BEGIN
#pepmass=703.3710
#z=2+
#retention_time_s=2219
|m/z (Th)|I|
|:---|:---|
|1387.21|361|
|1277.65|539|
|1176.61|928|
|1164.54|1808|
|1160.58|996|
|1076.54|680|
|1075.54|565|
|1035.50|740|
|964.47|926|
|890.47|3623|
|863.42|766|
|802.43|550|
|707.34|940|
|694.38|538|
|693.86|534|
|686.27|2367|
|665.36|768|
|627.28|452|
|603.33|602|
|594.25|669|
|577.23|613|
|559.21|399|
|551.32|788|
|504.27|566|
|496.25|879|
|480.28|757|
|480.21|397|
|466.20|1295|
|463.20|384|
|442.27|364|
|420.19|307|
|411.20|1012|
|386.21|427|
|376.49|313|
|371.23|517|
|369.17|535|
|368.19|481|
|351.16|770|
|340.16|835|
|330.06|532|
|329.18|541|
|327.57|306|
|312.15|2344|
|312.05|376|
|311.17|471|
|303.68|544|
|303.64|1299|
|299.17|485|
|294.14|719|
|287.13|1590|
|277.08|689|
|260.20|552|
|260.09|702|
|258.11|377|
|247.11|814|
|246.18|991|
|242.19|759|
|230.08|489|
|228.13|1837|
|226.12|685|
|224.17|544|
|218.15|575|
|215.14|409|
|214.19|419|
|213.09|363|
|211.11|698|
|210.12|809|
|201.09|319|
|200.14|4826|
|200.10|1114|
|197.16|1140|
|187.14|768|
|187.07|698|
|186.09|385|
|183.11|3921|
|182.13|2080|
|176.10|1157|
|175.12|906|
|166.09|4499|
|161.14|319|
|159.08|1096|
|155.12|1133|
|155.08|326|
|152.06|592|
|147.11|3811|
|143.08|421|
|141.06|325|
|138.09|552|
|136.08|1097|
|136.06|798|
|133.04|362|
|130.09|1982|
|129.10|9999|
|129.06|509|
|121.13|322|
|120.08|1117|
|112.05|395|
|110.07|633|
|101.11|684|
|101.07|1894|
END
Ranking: no reliable match
Precursor neutral mass: 1404.727 Da

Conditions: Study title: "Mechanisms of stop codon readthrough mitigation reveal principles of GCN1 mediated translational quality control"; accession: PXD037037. The study covers Caenorhabditis elegans and Homo sapiens. Proteolysis was carried out with trypsin. Which instrument and fragmentation? Q Exactive HF and HCD.